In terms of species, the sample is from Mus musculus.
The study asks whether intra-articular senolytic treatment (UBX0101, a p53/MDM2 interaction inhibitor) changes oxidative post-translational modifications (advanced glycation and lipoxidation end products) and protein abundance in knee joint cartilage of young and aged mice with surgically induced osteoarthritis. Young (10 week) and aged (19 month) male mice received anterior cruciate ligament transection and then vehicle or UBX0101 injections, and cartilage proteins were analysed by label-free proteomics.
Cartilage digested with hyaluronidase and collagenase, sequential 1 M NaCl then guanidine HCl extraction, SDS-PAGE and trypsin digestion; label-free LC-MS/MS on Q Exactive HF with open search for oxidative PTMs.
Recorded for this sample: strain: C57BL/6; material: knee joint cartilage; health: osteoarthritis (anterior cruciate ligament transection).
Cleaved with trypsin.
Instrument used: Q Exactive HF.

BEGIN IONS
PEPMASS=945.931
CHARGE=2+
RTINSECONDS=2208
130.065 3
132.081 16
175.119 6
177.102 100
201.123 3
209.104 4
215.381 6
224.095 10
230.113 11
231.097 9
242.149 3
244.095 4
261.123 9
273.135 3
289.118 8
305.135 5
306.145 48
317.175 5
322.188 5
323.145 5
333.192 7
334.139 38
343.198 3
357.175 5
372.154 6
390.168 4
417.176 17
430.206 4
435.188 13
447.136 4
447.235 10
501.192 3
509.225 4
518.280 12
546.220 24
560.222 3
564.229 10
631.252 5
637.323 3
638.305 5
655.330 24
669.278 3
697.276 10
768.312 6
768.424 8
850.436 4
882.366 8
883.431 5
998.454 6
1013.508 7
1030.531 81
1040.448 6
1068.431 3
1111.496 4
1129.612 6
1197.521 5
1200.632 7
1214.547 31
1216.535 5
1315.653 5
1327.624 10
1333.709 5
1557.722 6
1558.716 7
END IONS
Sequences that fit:
  [+57.0215]-FETEISEDDIHANWK (0.70)
Ions assigned: 333.192 = y2 +WK, 447.235 = y3 +N, 518.280 = y4 +A, 655.330 = y5 +H, 768.424 = y6 +I, 883.431 = y7 +D, 998.454 = y8 +D, 1214.547 = y10 +SE, 1327.624 = y11 +I, 1557.722 = y13 +TE, 334.139 = b2 +[+57.0215]-FE, 435.188 = b3 +T, 564.229 = b4 +E, 430.206 = y3-NH3, 638.305 = y5-NH3, 1197.521 = y10-NH3, 417.176 = b3-H2O, 546.220 = b4-H2O, 177.102 = a1, 306.145 = a2, 201.123 = internal IS, 209.104 = internal HA, 231.097 = internal ET, 322.188 = internal IHA, 323.145 = internal HAN, 447.136 = internal SEDD, 509.225 = internal HANW, 1558.716 = y13 isotope